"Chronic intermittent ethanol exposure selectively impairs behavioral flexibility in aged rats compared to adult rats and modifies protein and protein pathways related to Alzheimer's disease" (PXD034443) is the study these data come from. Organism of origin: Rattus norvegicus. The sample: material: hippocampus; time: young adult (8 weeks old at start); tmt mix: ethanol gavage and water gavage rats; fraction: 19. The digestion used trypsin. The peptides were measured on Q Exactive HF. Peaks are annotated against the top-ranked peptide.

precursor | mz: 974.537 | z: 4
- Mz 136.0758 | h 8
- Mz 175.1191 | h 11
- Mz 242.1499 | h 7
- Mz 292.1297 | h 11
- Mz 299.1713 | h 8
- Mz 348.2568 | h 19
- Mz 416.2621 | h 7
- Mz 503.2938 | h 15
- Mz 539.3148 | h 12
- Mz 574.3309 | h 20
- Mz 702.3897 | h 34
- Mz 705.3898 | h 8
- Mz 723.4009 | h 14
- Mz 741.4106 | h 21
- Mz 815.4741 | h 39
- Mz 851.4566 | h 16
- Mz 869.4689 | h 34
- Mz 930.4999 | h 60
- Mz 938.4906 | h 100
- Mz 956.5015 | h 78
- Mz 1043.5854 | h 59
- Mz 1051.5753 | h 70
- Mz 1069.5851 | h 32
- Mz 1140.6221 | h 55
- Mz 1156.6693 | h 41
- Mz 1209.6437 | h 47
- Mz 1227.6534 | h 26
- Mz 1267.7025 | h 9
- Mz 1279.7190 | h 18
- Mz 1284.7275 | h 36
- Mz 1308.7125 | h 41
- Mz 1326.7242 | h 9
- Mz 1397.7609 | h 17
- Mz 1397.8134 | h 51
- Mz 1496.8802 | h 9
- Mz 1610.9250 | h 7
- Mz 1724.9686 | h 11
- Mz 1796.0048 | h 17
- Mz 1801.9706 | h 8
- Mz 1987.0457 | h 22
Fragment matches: y1 +R at 175.1191, y3 +QL at 416.2621, y4 +S at 503.2938, y5 +A at 574.3309, y6 +Q at 702.3897, y7 +I at 815.4741, y8 +D at 930.4999, y9 +L at 1043.5854, y10 +L at 1156.6693, y11 +Q at 1284.7275, y12 +L at 1397.8134, y13 +V at 1496.8802, y14 +N at 1610.9250, y15 +N at 1724.9686, y16 +A at 1796.0048, b2 +[+304.2071]-AY at 539.3148, b4 +TT at 741.4106, b5 +Q at 869.4689, b6 +S at 956.5015, b7 +L at 1069.5851, b8 +A at 1140.6221, b9 +S at 1227.6534, b10 +V at 1326.7242, b11 +A at 1397.7609, b14 +YQI at 1801.9706, b16 +NA at 1987.0457, y11-NH3 at 1267.7025, b4-H2O at 723.4009, b5-H2O at 851.4566, b6-H2O at 938.4906, b7-H2O at 1051.5753, b9-H2O at 1209.6437, b10-H2O at 1308.7125, a1 at 348.2568, internal QI at 242.1499, internal YQ at 292.1297, internal INA at 299.1713, Imm-Y at 136.0758
Interpretation: [+304.2071]-AYTTQSLASVAYQINALANNVLQLLDIQASQLR, secure, 99%
PTMs: a TMTpro tag on the N-terminus
Theoretical neutral mass: 3894.1176 Da
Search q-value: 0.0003
Organism: Rattus norvegicus
Order taken from the database: A1-Y2, Y12-I14, N15-A16, Q31-L32